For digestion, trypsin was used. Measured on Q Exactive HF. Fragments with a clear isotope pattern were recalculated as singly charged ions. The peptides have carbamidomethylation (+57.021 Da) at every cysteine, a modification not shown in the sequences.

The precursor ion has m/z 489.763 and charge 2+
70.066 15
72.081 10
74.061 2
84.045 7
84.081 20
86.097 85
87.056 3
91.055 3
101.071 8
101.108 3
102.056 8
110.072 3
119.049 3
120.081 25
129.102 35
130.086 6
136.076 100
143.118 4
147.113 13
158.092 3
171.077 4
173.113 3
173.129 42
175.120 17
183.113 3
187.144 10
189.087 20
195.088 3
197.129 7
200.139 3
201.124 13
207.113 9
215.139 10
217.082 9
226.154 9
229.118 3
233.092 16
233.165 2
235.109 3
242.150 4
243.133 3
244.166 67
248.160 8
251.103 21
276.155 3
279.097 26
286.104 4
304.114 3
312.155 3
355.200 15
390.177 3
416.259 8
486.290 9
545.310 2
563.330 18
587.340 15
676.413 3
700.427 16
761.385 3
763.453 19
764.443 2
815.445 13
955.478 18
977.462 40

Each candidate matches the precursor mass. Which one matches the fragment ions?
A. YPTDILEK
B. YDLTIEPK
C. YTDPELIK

Option: B; peptide: YDLTIEPK.

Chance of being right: 0.99
Ion assignments: 136.076 imm Y; 86.097 imm L/I; 244.166 y2; 129.102 y1-H2O; 279.097 b2; 251.103 a2; 84.081 imm K-NH3; 700.427 y6; 355.200 y3-H2O; 70.066 imm P; 587.340 y5; 815.445 y7; 147.113 y1; 201.124 int(DL-CO); 215.139 int(LT); 187.144 int(LT-CO); 486.290 y4; 226.154 y2-H2O; 102.056 imm E; 197.129 int(LT-H2O); 84.045 imm E-H2O; 130.086 y1-NH3; 243.133 int(IE); 229.118 int(DL); 101.108 imm K; 74.061 imm T